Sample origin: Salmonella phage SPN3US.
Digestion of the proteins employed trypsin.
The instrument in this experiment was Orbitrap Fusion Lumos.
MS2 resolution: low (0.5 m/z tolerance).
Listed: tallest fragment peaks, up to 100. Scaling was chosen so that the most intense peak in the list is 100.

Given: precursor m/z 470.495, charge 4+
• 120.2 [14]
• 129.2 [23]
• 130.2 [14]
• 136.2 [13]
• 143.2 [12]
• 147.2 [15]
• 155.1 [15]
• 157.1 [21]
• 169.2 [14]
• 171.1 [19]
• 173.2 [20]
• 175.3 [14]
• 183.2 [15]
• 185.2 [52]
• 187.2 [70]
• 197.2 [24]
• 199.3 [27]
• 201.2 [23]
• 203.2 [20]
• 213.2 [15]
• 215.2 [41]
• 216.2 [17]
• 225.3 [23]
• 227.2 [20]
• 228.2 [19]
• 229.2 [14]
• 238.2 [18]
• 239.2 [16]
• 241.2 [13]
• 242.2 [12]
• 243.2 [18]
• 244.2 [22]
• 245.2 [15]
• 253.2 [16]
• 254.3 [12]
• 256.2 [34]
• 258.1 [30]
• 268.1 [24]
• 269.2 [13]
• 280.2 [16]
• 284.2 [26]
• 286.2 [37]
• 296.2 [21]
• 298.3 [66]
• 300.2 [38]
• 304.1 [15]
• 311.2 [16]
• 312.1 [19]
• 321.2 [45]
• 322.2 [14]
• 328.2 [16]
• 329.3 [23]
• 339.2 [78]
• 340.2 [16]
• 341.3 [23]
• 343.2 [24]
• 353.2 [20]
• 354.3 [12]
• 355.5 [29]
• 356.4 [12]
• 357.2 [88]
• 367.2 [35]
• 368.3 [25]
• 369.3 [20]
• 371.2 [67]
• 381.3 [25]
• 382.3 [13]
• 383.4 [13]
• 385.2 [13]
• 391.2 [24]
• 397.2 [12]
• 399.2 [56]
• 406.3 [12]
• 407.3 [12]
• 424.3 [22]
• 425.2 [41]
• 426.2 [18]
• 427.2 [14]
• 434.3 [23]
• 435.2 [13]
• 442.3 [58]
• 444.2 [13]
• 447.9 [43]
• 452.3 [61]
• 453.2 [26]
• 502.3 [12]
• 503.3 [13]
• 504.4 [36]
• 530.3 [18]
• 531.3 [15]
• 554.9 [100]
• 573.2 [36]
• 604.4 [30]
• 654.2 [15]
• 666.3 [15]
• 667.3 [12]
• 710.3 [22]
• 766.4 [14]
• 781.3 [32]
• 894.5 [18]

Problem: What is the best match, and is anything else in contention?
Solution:
1. NTLDEVVTLLAHSSHDK [0.99]

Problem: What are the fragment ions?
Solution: {"y1 +K": 147.2, "y3 +HD": 399.2, "y6 +HSS": 710.3, "y7 +A": 781.3, "y8 +L": 894.5, "y8^2": 447.9, "y9^2 +L": 504.4, "y10^2 +T": 554.9, "y11^2 +V": 604.4, "b3 +NTL": 329.3, "b4 +D": 444.2, "b3-H2O": 311.2, "y5 or b5": 573.2}

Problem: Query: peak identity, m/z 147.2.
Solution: Ion: y1. m/z: 147.2. Corresponds to the last residue (K), charge 1+.

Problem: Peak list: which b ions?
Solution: b3 and b4.

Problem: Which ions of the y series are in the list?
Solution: y1, y3, y6, y7, y8, y9, y10 and y11.